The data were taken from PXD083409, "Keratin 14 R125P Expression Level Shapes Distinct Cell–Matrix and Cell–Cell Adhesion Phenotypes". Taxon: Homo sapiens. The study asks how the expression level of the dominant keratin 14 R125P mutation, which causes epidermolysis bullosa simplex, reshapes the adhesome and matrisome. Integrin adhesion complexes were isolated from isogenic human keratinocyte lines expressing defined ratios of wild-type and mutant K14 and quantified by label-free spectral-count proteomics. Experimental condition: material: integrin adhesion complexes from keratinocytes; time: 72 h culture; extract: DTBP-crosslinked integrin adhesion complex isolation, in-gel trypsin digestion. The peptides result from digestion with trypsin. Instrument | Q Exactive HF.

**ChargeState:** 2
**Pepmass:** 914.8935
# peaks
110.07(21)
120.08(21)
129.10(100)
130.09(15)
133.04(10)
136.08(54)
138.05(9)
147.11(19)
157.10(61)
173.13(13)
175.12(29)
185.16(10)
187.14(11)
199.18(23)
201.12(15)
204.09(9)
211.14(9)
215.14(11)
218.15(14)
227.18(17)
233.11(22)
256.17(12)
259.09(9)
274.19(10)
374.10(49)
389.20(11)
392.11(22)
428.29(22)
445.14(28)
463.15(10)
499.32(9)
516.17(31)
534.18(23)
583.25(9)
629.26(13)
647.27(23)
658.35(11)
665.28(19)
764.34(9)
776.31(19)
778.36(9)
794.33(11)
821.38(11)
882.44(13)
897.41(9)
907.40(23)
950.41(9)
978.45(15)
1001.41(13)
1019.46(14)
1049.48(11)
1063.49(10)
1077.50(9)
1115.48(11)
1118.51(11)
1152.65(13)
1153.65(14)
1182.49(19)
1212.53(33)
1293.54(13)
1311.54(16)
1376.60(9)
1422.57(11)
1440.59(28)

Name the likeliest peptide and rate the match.
EDM(+15.99)AALEKDYEEVGVD
Confidence: 0.99

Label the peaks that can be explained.
136.08 [Imm-Y], 233.11 [y2+], 256.17 [internal-AAL], 374.10 [b3-H2O+], 389.20 [y4+], 392.11 [b3+], 445.14 [b4-H2O+], 463.15 [b4+], 516.17 [b5-H2O+], 534.18 [b5+], 583.25 [y10-NH3++], 629.26 [b6-H2O+], 647.27 [b6+], 776.31 [b7+], 1001.41 [b9-H2O+], 1182.49 [b10+], 1293.54 [b11-H2O+], 1311.54 [b11+], 1422.57 [b12-H2O+], 1440.59 [b12+]